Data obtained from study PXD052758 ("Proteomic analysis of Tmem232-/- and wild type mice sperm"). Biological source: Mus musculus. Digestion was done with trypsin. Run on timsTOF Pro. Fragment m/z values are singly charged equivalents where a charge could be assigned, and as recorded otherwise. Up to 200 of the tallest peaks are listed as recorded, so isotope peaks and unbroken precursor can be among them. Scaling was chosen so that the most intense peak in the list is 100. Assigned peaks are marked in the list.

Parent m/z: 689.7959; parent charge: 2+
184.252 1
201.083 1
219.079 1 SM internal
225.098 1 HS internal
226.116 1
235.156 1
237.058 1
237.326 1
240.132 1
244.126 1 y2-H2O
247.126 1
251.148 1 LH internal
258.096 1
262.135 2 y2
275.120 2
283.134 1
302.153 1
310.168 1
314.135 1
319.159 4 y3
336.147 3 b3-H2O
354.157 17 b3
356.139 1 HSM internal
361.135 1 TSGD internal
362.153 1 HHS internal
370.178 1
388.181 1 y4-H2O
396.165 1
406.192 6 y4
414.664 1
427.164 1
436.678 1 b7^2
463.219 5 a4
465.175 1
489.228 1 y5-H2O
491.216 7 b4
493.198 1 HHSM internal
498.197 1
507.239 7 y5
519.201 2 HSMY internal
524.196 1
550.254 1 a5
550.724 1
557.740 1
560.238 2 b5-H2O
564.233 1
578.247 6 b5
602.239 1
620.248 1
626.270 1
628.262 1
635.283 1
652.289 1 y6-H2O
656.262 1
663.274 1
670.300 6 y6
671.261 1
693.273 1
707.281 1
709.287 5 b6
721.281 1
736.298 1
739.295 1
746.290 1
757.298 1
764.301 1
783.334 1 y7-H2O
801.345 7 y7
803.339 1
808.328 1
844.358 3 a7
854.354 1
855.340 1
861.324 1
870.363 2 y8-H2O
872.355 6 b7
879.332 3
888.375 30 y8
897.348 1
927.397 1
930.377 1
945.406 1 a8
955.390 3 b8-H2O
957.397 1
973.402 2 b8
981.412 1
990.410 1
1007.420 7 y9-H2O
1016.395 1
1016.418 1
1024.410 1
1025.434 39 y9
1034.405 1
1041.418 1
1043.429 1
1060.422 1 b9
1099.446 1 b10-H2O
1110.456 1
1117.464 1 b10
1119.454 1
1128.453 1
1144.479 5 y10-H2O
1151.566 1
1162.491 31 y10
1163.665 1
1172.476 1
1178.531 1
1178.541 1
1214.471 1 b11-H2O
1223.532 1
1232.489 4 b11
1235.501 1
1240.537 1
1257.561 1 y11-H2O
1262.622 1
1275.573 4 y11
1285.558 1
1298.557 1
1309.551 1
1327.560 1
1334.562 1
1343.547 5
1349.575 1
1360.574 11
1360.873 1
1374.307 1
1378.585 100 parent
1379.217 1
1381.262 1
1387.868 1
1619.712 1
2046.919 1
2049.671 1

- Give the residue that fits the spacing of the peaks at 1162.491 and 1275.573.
  The gap comes to 113.082. The residue that fits is leucine or isoleucine (L/I), residue mass 113.084.

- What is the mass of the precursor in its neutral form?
  Neutral mass: 1377.577 Da; formula: (m/z − 1.00728) × 2.

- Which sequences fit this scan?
  CLHHSMYTSGDK (prob. 99%)

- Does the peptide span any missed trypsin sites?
  No missed cleavages.

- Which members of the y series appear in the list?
  y2, y3, y4, y5, y6, y7, y8, y9, y10 and y11.

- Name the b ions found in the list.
  b3, b4, b5, b6, b7, b8, b9, b10 and b11.

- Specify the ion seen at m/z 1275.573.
  m/z 1275.573 is due to y11, that is, the last 11 residues (LHHSMYTSGDK), charge 1+.